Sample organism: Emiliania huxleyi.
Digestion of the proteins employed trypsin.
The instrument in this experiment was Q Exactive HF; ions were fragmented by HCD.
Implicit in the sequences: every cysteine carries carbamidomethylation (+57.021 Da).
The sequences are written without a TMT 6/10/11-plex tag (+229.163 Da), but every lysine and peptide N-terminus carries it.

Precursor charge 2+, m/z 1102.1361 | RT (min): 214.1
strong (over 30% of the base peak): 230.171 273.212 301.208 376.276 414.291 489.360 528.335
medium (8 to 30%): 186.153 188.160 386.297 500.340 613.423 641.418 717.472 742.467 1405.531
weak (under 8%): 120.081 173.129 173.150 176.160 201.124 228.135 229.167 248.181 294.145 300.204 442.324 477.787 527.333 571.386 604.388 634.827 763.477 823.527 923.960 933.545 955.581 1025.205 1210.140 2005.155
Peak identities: y1 +K at 376.276, y2 +L at 489.360, y3 +D at 604.388, y4 +L at 717.472, y6 +TD at 933.545, b1 +A at 301.208, b2 +I at 414.291, b3 +N at 528.335, b4 +I at 641.418, b5 +T at 742.467, b7 +VN at 955.581, b6-H2O at 823.527, a1 at 273.212, a2 at 386.297, a3 at 500.340, a4 at 613.423, int. TV-CO at 173.129, int. TV at 201.124, int. IN at 228.135, tag ion at 230.171
Peptide candidates:
* AINITVNSLDTDLDLK (confident)
PTMs: only the fixed ones
Formula: C91[13C]8H169N21[15N]2O32
Calculated mass: 2202.2513 Da
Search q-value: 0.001
Measured neutral mass: 2202.258 Da
Residues the ladder does not order: V6-N7, S8-D10, T11-D12